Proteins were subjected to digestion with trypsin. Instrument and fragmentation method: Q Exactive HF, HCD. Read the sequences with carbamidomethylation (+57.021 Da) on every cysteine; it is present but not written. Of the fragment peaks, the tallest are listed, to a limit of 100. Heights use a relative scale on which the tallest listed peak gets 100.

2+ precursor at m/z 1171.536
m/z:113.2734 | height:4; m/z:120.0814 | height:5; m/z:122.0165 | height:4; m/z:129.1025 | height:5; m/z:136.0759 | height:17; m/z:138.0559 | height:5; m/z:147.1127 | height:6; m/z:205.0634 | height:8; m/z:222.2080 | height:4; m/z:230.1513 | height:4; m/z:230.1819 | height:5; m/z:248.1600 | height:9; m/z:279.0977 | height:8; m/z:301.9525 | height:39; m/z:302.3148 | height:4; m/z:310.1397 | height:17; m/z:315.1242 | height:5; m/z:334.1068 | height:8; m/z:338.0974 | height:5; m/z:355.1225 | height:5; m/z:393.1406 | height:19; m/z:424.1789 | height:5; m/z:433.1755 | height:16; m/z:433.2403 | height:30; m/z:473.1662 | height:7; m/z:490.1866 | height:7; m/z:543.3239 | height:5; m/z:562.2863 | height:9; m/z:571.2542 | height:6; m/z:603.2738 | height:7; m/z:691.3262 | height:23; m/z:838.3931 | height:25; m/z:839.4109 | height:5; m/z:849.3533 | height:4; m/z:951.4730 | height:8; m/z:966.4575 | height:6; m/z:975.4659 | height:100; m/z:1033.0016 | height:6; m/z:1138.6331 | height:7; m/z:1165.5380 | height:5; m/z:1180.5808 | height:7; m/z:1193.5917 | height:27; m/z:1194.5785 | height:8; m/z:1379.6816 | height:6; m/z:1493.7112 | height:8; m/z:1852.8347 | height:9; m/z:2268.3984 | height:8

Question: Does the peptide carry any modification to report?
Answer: No, none to report.

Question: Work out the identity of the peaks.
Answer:
147.1127 y1
248.1600 y2
433.2403 y4
562.2863 y5
691.3262 y6
838.3931 y7
951.4730 y8
1193.5917 y10
1379.6816 y12
1493.7112 y13
975.4659 y17^2+
279.0977 b2
393.1406 b3
129.1025 y1-H2O
230.1513 y2-H2O
966.4575 y17-H2O^2+
473.1662 b4-NH3
310.1397 PPD internal
571.2542 PPDFN internal
120.0814 immonium F
136.0759 immonium Y

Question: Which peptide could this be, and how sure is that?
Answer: YDNPPDFNSVNQLFEEGQTK
Posterior probability: 99%

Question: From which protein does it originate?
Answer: F9K20.18 protein (F9K20.18, Q9ZV96), residues 62 to 81; the same sequence is also encoded elsewhere (other genes: 2).

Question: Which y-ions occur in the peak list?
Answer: y1, y2, y4, y5, y6, y7, y8, y10, y12, y13 and y17.